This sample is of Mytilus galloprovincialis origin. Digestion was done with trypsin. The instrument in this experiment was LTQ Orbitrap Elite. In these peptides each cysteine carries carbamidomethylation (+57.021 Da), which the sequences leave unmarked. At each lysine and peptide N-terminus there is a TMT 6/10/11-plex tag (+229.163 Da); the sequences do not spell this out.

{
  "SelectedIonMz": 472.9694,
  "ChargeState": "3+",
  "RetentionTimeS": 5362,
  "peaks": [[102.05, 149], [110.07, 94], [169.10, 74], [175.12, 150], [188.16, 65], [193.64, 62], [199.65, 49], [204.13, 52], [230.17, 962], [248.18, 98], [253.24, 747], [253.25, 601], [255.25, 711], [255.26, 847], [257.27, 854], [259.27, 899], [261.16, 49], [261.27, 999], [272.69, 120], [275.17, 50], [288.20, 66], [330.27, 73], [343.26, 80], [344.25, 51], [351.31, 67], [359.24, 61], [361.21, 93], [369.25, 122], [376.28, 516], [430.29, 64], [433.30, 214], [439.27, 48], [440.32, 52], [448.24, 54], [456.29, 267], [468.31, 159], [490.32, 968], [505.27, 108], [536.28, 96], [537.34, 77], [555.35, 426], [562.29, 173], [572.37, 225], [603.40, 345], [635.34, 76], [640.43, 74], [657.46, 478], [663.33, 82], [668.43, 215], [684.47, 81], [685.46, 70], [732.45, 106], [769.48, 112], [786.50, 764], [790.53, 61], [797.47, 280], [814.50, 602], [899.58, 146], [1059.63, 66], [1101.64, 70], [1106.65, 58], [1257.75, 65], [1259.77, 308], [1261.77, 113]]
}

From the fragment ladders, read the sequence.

The precursor has m/z 472.9694 and charge 3+, which gives a neutral mass of 1415.886 Da.

y series, C-terminal end first, starting from the mass of water plus a proton (19.018):
y1 376.28: +357.26 = K(+229.16)
y2 433.30: +57.02 = G
y3 490.32: +57.02 = G
y4 603.40: +113.08 = L/I
y5 732.45: +129.05 = E
Intact peptide (MH+) less the final y ion: 684.44 = an unresolved gap

For the b series, read from the N-terminus and start from a proton (1.007):
b 572.37: +571.36 = a gap, perhaps R + W, after taking off the terminal +229.16
b 685.46: +113.09 = L/I
b 814.50: +129.04 = E

Sequence with mass gaps: (571.36 Da)LELGGK. L = Leu or Ile.

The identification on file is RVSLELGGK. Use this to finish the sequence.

571.36 = [TMT6plex]-RVS (calculated 571.364)
The whole peptide comes to 1415.887 Da, against 1415.886 measured.

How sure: secure
Explained peaks: 376.28 y1, 433.30 y2, 490.32 y3, 603.40 y4, 732.45 y5, 193.64 b1++, 572.37 b3, 685.46 b4, 814.50 b5, 468.31 b2-NH3, 555.35 b3-NH3, 668.43 b4-NH3, 797.47 b5-NH3, 657.46 a4, 786.50 a5, 102.05 imm E, 230.17 cleaved tag